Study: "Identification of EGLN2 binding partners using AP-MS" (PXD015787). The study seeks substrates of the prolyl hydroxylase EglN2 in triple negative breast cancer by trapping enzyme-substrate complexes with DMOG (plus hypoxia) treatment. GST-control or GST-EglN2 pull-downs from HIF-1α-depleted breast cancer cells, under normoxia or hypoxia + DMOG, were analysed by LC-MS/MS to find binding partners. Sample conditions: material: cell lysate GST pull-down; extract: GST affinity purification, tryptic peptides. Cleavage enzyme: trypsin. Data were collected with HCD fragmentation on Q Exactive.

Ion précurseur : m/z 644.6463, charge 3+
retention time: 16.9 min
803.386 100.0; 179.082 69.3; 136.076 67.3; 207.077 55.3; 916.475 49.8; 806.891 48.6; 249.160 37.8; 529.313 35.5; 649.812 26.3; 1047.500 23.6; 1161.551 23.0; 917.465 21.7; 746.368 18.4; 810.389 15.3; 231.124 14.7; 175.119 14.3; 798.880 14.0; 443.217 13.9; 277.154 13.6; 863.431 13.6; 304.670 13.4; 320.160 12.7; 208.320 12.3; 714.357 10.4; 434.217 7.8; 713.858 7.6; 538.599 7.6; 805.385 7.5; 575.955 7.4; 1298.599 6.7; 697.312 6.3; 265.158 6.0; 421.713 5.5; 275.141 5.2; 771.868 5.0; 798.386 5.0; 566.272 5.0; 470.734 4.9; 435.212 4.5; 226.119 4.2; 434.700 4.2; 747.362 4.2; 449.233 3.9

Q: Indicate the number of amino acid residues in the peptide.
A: 16 amino acid residues.

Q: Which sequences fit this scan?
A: (carb)-YIADKHNMLGGC(cam)PKER (90%)

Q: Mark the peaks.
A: y(1) = 175.119, y(4) = 529.313, y(4)^2 = 265.158, y(6) = 746.368, y(7) = 803.386, y(8) = 916.475, y(9) = 1047.500, y(10) = 1161.551, y(11) = 1298.599, y(11)^2 = 649.812, y(12)^2 = 713.858, y(14)^2 = 806.891, y(15)^2 = 863.431, y(15)^3 = 575.955, b(1) = 207.077, b(2) = 320.160, b(7)^2 = 443.217, y(14)-NH3^2 = 798.386, b(7)-H2O^2 = 434.217, b(7)-NH3^2 = 434.700, a(1) = 179.082, immonium Y = 136.076, y(12)^2 13C = 714.357